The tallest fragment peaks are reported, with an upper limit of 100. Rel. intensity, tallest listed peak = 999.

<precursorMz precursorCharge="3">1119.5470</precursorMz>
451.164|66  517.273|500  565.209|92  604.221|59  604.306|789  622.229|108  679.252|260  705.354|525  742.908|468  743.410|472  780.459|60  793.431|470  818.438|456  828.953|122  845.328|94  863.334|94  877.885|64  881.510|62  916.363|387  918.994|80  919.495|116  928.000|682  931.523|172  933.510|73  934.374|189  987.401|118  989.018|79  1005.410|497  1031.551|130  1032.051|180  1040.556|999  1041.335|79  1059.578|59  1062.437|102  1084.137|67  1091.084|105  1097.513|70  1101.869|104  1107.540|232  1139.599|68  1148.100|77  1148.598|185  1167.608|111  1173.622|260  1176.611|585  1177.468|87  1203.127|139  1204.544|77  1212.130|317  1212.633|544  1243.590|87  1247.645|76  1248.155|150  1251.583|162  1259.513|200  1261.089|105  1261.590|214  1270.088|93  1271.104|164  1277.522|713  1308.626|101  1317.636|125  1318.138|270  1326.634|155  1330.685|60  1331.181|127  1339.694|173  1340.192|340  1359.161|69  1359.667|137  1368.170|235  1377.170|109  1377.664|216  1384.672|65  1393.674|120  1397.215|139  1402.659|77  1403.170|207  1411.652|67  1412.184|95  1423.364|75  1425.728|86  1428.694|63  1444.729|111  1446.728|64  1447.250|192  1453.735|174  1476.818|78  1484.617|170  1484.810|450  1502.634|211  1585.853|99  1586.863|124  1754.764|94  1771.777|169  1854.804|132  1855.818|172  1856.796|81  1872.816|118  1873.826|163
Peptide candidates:
#1 [Formyl]-FGAM[Oxidation]GGGGPSAAGGGTPQPTATPTLNQLLTSPSSAR | 45%
Precursor neutral mass: 3355.619 Da
Marked peaks: 517.273 is y5+; 604.306 is y6+; 705.354 is y7+; 818.438 is y8+; 931.523 is y9+; 1059.578 is y10+; 1173.622 is y11+; 1484.810 is y14+; 742.908 is y14++; 1585.853 is y15+; 793.431 is y15++; 828.953 is y16++; 928.000 is y18++; 1040.556 is y20++; 1091.084 is y21++; 1148.100 is y23++; 1176.611 is y24++; 1212.130 is y25++; 1247.645 is y26++; 1339.694 is y28++; 1453.735 is y32++; 451.164 is b4+; 565.209 is b6+; 622.229 is b7+; 679.252 is b8+; 863.334 is b10+; 934.374 is b11+; 1005.410 is b12+; 1062.437 is b13+; 1277.522 is b16+; 1502.634 is b18+; 1771.777 is b21+; 1872.816 is b22+; 918.994 is y18-H2O++; 919.495 is y18-NH3++; 1031.551 is y20-H2O++; 1032.051 is y20-NH3++; 1139.599 is y23-NH3++; 1167.608 is y24-H2O++; 1203.127 is y25-H2O++; 1330.685 is y28-H2O++; 1331.181 is y28-NH3++; 1444.729 is y32-H2O++; 604.221 is b7-H2O+; 845.328 is b10-H2O+; 916.363 is b11-H2O+; 987.401 is b12-H2O+; 1259.513 is b16-H2O+; 1484.617 is b18-H2O+; 1854.804 is b22-H2O+; 743.410 is y14++ isotope; 1148.598 is y23++ isotope; 1212.633 is y25++ isotope; 1248.155 is y26++ isotope; 1340.192 is y28++ isotope; 1586.863 is y15+ isotope; 1855.818 is b22-H2O+ isotope; 1873.826 is b22+ isotope

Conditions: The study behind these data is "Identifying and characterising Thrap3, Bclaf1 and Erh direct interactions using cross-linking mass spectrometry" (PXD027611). Biological source: Mus musculus. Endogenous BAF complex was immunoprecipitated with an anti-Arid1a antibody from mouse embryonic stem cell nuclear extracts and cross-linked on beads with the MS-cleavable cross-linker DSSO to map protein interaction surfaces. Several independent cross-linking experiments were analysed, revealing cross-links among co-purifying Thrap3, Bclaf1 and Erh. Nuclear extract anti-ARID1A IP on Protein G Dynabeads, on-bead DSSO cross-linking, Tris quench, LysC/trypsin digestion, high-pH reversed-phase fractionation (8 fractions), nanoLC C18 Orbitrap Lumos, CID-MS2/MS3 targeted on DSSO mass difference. Sample details: strain: mouse embryonic stem cells; material: nuclear extract; treatment: DSSO cross-linking; extract: anti-ARID1A immunoprecipitation, high-pH reversed-phase fractionated. The proteins had been digested by trypsin. Spectra were acquired by CID fragmentation; the instrument was Orbitrap Fusion Lumos.